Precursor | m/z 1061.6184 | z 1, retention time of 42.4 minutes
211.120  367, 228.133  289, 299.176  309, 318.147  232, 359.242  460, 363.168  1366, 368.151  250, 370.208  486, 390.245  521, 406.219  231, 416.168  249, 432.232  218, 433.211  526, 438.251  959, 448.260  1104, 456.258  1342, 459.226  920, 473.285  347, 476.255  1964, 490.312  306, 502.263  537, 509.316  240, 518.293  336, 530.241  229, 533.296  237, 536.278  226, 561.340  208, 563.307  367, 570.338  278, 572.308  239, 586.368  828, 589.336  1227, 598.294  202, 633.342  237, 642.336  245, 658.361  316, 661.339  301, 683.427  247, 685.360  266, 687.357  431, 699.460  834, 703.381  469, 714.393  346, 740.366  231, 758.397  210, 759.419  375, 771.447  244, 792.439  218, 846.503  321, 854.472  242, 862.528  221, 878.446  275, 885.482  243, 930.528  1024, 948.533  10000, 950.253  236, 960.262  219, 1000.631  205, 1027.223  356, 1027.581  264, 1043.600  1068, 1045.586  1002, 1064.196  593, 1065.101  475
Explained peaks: 359.24 is y3, 473.29 is y4, 586.37 is y5, 699.46 is y6, 862.53 is y7, 363.17 is b3, 476.26 is b4, 589.34 is b5, 703.38 is b6, 930.53 is b8, 456.26 is y4-17, 459.23 is b4-17, 572.31 is b5-17, 685.36 is b6-18, 448.26 is a4, 561.34 is a5, 1043.60 is precursor-18, 299.18 is internal-INA, 390.25 is internal-YLI, 518.29 is internal-QYLI
Assignment: AQYLINARL, probability 0.99
Chemical formula: C48H80N14O13
Calculated monoisotopic mass: 1060.6029 Da
Share of listed intensity explained: 38%
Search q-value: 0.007
Neutral mass: 1060.611 Da

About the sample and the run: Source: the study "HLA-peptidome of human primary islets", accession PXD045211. Taxon: Homo sapiens. Experimental condition: material: pancreatic islets; clinical group: non-diabetic donor; treatment: none (untreated); extract: HLA class I-bound peptides (W6/32 immunoprecipitation). Peptides analyzed as is, no protease digest. Instrument of acquisition: timsTOF SCP.